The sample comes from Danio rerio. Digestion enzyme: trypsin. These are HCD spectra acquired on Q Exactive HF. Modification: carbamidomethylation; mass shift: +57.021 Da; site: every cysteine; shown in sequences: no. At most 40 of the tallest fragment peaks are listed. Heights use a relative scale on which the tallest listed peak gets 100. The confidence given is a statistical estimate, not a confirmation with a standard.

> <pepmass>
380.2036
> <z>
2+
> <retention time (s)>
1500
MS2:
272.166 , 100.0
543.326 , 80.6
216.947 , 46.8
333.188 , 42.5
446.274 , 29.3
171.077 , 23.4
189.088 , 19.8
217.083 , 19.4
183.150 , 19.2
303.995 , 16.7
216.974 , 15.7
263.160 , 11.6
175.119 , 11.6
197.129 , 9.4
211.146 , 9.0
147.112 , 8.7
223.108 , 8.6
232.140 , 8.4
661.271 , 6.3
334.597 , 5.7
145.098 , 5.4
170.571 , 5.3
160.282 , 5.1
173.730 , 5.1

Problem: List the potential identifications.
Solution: TDPLTGR (prob. 0.99)

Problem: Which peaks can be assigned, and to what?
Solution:
- y(1)+, 175.12
- internal PL-CO, 183.15
- a(2)+, 189.09
- internal PL, 211.15
- b(2)+, 217.08
- y(2)+, 232.14
- y(5)-H2O++, 263.16
- y(5)++, 272.17
- y(3)+, 333.19
- y(4)+, 446.27
- y(5)+, 543.33

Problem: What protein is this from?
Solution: Heterogeneous nuclear ribonucleoprotein D-like isoform X1 (hnrnpdl, A0AC58GJC7), residues 63 to 69.

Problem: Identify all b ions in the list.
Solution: b2.

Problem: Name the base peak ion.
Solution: The peak at m/z 272.166 is y(5)++: the last 5 residues (PLTGR), charge 2+.